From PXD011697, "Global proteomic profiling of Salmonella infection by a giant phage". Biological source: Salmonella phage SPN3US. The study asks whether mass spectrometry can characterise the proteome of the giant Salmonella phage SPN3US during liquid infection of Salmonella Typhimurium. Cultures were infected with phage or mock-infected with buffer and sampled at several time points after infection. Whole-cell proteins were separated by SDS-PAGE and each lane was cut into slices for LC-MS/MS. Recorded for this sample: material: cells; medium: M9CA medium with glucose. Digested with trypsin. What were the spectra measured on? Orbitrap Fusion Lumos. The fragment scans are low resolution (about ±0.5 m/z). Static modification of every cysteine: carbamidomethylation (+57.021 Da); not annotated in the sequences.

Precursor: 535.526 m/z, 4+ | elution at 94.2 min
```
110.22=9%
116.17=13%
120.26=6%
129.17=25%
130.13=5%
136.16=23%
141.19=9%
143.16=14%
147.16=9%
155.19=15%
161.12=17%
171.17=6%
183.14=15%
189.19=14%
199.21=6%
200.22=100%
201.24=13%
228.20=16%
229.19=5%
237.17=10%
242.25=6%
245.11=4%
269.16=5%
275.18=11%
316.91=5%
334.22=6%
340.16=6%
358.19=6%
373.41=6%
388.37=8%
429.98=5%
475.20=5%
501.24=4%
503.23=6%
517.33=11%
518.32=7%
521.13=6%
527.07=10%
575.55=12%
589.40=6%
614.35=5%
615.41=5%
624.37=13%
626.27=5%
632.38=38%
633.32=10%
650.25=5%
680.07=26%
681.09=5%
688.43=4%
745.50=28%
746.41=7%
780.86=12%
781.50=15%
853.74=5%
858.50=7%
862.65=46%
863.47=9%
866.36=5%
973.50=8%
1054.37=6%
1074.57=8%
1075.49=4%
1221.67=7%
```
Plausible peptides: {"NISTYAMHFTN(+0.98)LLDELKK": "98%"}
Mods: deamidation on N11
Backbone bonds with an ion: 15 of 17
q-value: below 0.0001
Organism: Salmonella phage
Neutral mass: 2138.075 Da
Peak annotations:
- a2, 200.22
- y14++, 862.65
- y5, 632.38
- y6, 745.50
- y11++, 680.07
- y1-H2O, 129.17
- imm. Y, 136.16
- b2, 228.20
- y13++, 780.86
- y14+++ or b10-NH3++, 575.55
- y2, 275.18
- y4, 517.33
- imm. H, 110.22
- y1, 147.16
- y3, 388.37
- y8, 973.50
- y9, 1074.57
- y7, 858.50
- y6 13C, 746.41
- y10, 1221.67
- y6++, 373.41
- y7++, 429.98
- y5-NH3, 615.41
- b6, 650.25
- y5-H2O, 614.35
- y9 13C, 1075.49